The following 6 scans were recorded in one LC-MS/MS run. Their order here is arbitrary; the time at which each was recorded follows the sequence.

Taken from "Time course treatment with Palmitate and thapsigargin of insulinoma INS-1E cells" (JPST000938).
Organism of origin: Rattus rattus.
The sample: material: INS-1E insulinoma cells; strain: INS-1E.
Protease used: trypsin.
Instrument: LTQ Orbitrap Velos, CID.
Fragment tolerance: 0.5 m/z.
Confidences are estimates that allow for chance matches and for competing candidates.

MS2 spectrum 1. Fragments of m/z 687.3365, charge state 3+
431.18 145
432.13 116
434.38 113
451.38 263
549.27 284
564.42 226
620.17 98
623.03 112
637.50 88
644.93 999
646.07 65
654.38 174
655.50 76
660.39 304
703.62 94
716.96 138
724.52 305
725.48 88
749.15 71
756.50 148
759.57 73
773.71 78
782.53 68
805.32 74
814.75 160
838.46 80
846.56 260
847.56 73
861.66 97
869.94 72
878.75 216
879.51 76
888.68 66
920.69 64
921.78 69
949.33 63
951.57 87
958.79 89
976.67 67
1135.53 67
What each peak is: b1 or y1-17 at 434.38 | y1 at 451.38 | b2 at 549.27 | y2 at 564.42 | b3 at 620.17 | y3 at 724.52 | y3 iso1 at 725.48 | b10(2+) at 749.15 | y10(2+) at 756.50 | b5 at 838.46 | y4 at 861.66 | y5 at 976.67
ID: (itraq8)-EDAM(ox)AM(ox)VDHC(cam)LK(itraq8) - 99%
Eluted at 33.9 min

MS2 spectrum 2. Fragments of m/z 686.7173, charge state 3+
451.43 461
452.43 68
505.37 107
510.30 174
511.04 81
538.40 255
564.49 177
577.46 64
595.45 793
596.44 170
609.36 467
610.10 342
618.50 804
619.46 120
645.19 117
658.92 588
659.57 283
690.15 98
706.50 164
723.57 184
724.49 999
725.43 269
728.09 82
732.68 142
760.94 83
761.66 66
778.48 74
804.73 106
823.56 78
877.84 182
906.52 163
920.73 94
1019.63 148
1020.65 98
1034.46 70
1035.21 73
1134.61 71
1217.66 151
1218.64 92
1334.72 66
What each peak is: y1 at 451.43 | y1 iso1 at 452.43 | b2 at 505.37 | b6(2+) at 510.30 | y2 at 538.40 | y3-18 at 577.46 | y3 at 595.45 | y3 iso1 at 596.44 | b8-18(2+) at 609.36 | b3 or b8(2+) at 618.50 | b9-18(2+) at 658.92 | y4-18 at 706.50 | b10-18(2+) at 723.57 | y4 at 724.49 | y4 iso1 at 725.43 | b10(2+) at 732.68 | b11(2+) at 760.94 | b4 at 778.48 | b12(2+) at 804.73 | y5 at 823.56 | b5 at 906.52 | b6 at 1019.63 | b6 iso1 at 1020.65 | b7 at 1134.61 | b8-18 at 1217.66 | b8-18 iso1 at 1218.64 | b9 at 1334.72
ID: (itraq8)-SIIC(cam)QIDTVEGSK(itraq8) - 99%
Eluted at 51.1 min

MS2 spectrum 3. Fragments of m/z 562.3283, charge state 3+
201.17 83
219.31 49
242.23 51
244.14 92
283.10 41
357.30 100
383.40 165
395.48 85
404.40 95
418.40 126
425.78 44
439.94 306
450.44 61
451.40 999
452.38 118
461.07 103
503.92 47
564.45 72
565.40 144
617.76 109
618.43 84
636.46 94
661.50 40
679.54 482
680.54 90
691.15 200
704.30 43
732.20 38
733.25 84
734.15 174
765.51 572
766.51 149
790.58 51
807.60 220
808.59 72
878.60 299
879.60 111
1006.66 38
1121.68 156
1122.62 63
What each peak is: b4(2+) at 383.40 | y4-18(2+) at 395.48 | y4(2+) at 404.40 | b1 at 418.40 | b5(2+) at 439.94 | y1 at 451.40 | y1 iso1 at 452.38 | y5(2+) at 461.07 | b6(2+) at 503.92 | y2 at 564.45 | b2 at 565.40 | b8(2+) at 617.76 | b3 at 636.46 | y3-18 at 661.50 | y3 at 679.54 | y3 iso1 at 680.54 | b4 at 765.51 | b4 iso1 at 766.51 | y4-17 at 790.58 | y4 at 807.60 | y4 iso1 at 808.59 | b5 at 878.60 | b5 iso1 at 879.60 | b6 at 1006.66 | b7 at 1121.68 | b7 iso1 at 1122.62
ID: (itraq8)-LM(ox)AEIQDLK(itraq8) - 99%
Eluted at 51.3 min

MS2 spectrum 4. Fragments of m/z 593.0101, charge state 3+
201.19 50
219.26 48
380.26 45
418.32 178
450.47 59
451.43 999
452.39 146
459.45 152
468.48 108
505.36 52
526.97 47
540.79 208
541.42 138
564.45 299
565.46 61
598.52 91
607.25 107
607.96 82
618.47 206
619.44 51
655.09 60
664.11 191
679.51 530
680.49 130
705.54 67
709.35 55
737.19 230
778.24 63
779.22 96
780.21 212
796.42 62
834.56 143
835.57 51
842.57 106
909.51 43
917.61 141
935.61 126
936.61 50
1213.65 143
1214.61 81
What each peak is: b1 at 418.32 | y1 at 451.43 | y1 iso1 at 452.39 | b6-18(2+) at 459.45 | b6(2+) at 468.48 | b2 at 505.36 | b7-18(2+) at 540.79 | y2 at 564.45 | y2 iso1 at 565.46 | b8-18(2+) at 598.52 | b8(2+) at 607.25 | b3 at 618.47 | b3 iso1 at 619.44 | b9-18(2+) at 655.09 | b9(2+) at 664.11 | y3 at 679.51 | b4 at 705.54 | b5 at 834.56 | b5 iso1 at 835.57 | y4 at 842.57 | b6-18 at 917.61 | b6 at 935.61 | b6 iso1 at 936.61 | b8 at 1213.65 | b8 iso1 at 1214.61
ID: (itraq8)-LSISETYDLK(itraq8) - 99%
Eluted at 49.2 min

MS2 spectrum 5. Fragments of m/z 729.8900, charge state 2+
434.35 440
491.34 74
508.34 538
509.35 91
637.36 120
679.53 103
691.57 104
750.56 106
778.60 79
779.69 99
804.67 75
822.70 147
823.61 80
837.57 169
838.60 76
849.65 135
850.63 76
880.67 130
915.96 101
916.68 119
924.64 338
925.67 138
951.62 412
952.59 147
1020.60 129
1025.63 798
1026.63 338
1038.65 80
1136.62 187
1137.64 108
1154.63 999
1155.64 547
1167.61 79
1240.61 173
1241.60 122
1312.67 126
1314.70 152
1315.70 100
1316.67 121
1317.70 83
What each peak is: b1 at 434.35 | y4-17 at 491.34 | y4 at 508.34 | y4 iso1 at 509.35 | y5 at 637.36 | b4-18 at 691.57 | y6 at 750.56 | b5-18 at 804.67 | b5 at 822.70 | b5 iso1 at 823.61 | y7 at 837.57 | y7 iso1 at 838.60 | y8 at 924.64 | y8 iso1 at 925.67 | b6 at 951.62 | b6 iso1 at 952.59 | b7-18 at 1020.60 | y9 at 1025.63 | y9 iso1 at 1026.63 | b7 at 1038.65 | b8-18 at 1167.61
ID: (itraq8)-ETSSLESFVR - 99%
Eluted at 46.9 min

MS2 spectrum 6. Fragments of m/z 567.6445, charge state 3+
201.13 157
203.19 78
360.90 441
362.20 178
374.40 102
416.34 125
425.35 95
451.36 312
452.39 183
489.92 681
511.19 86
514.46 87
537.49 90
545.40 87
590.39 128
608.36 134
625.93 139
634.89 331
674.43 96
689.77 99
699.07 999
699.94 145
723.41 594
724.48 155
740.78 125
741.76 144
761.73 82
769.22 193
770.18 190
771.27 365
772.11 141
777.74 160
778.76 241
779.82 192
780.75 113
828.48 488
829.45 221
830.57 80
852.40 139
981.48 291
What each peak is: y3(2+) at 360.90 | b4(2+) at 362.20 | y4-18(2+) at 416.34 | y4(2+) at 425.35 | y1 at 451.36 | y5(2+) at 489.92 | b3-18 or y2-17 at 590.39 | b3 at 608.36 | b8(2+) at 625.93 | b4 at 723.41 | b4 iso1 at 724.48 | b5 at 852.40 | b6 at 981.48
ID: (itraq8)-SSEDEELRK(itraq8) - 98%
Eluted at 16.4 min